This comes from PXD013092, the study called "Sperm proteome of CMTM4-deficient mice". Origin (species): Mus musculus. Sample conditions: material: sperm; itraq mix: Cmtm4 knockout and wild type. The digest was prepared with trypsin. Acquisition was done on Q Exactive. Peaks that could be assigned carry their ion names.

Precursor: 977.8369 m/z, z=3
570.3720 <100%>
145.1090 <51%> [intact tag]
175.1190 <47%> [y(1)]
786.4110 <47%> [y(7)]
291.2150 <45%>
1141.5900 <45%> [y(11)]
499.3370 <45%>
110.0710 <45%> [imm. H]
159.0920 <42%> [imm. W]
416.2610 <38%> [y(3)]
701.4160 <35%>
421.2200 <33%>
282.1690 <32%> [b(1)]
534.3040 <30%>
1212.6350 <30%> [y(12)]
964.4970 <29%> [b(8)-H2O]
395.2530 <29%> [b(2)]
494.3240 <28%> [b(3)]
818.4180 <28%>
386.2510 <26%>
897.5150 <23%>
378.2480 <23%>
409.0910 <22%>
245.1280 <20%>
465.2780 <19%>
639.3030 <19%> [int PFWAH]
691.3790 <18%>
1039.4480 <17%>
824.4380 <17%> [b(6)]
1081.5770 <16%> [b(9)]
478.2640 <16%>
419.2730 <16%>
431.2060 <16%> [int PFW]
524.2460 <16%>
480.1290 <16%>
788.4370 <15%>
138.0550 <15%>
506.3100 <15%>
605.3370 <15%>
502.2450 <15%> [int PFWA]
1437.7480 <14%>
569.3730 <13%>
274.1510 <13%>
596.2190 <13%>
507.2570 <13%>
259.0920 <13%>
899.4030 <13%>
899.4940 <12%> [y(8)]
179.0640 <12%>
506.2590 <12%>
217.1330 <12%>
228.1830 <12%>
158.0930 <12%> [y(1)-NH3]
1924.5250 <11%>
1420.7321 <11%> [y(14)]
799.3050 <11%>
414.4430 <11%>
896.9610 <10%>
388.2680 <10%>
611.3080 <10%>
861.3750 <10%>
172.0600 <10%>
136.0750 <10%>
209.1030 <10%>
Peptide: [iTRAQ4plex]-HLVQSDGTVPFWAHAGNAIPSADQIR
P(correct): 0.90
Next best: -
Mods: an iTRAQ 4-plex tag on the N-terminus
Chemical formula: C128[13C]3H199N38[15N]O38
Error: -0.7 ppm
Share of listed intensity explained: 40%
Backbone bonds with an ion: 12 of 25
Taxon: Mus musculus
Measured neutral mass: 2930.489 Da
Termini: one end was not made by the enzyme